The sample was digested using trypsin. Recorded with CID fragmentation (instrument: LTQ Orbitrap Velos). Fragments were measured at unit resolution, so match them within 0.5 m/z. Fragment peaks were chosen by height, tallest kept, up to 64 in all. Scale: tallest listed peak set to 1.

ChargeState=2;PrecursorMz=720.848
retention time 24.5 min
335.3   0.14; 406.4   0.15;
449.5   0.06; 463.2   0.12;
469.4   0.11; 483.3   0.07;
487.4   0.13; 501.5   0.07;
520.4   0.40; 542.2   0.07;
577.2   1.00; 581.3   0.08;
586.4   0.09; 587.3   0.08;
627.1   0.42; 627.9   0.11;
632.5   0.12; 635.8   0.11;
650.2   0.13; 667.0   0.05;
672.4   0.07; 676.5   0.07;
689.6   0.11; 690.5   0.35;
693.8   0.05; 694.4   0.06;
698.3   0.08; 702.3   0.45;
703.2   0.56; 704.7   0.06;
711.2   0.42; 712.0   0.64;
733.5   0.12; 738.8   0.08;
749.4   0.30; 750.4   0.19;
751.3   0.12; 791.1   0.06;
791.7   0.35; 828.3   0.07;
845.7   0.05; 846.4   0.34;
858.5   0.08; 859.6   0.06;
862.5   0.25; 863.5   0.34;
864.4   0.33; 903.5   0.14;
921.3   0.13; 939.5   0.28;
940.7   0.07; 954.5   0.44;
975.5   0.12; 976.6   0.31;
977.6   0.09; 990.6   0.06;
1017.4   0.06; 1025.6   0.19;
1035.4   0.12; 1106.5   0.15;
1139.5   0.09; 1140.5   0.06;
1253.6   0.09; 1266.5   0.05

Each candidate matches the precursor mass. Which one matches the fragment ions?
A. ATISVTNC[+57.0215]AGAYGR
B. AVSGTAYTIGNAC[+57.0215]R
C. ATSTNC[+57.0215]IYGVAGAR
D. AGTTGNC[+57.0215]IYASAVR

Answer: B, AVSGTAYTIGNAC[+57.0215]R.

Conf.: 99%
Assigned peaks: 577.2 y5; 712.0 prec-H2O^2; 954.5 y8; 520.4 y4; 791.7 y7; 690.5 y6; 846.4 b9-H2O; 1025.6 y9; 406.4 y3; 1106.5 b12; 903.5 b10-H2O; 335.3 y2; 650.2 b7; 487.4 b6; 632.5 b7-H2O; 1035.4 b11; 733.5 b8-H2O; 635.8 y12^2; 469.4 b6-H2O; 1253.6 y12-NH3; 676.5 y13-H2O^2; 672.4 y6-H2O; 1017.4 b11-H2O; 1266.5 b13